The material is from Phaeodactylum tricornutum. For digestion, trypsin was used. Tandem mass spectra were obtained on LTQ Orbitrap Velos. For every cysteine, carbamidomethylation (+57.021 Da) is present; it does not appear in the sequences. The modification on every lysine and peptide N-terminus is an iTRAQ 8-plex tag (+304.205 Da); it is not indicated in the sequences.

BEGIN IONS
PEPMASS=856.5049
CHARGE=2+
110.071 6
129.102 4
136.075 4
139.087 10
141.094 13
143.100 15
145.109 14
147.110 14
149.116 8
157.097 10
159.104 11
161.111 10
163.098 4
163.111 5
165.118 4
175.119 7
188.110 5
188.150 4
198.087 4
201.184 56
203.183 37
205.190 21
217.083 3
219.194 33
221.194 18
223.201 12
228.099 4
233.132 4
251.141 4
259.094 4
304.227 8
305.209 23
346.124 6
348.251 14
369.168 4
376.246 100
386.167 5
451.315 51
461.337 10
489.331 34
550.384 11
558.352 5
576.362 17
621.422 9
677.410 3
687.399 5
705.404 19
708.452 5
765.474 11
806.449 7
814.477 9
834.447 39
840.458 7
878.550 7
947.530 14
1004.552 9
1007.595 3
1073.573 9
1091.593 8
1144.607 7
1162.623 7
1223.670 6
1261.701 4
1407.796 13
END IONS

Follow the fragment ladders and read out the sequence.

The neutral mass calculated from the precursor m/z 856.5049 and charge 2+ is 1710.995 Da.

y ions, from the C-terminus, starting at water plus a proton (19.018):
y1 451.315: +432.297 = K(+304.21)
y2 550.384: +99.069 = V
y3 621.422: +71.038 = A
y4 708.452: +87.030 = S
y5 765.474: +57.022 = G
y6 878.550: +113.076 = L/I
y7 1007.595: +129.045 = E
y9 1223.670: +216.075 = a gap that may be D + T, or E + S (this step gives no order)
Final y -> MH+: 488.33 = a gap that may be A + L/I, after taking off the terminal +304.21 (this step gives no order)

b ions in order from the N-terminus, measured from a proton (1.007):
b1 376.246: +375.239 = A with the terminal +304.21
b2 489.331: +113.085 = L/I
b3 576.362: +87.031 = S
b4 705.404: +129.042 = E
b5 834.447: +129.043 = E
b6 947.530: +113.083 = L/I
b7 1004.552: +57.022 = G
b8 1091.593: +87.041 = S
b9 1162.623: +71.030 = A
MH+ minus water minus the last b ion: 531.37 = a gap that may be K(+304.21) + V (this step gives no order)

Match = AISEELGSAVK, mass (calc.) = 1710.998 Da. The ladders do not distinguish L from I.

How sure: 99%
What each peak is:
  217.08 internal-SE
  305.21 tag ion
  346.12 internal-SEE
  348.25 a(1)+
  376.25 b(1)+
  451.32 y(1)+
  461.34 a(2)+
  489.33 b(2)+
  550.38 y(2)+
  558.35 b(3)-H2O+
  576.36 b(3)+
  621.42 y(3)+
  677.41 a(4)+
  687.40 b(4)-H2O+
  705.40 b(4)+
  708.45 y(4)+
  765.47 y(5)+
  806.45 a(5)+
  834.45 b(5)+
  878.55 y(6)+
  947.53 b(6)+
  1004.55 b(7)+
  1007.60 y(7)+
  1073.57 b(8)-H2O+
  1091.59 b(8)+
  1144.61 b(9)-H2O+
  1162.62 b(9)+
  1223.67 y(9)+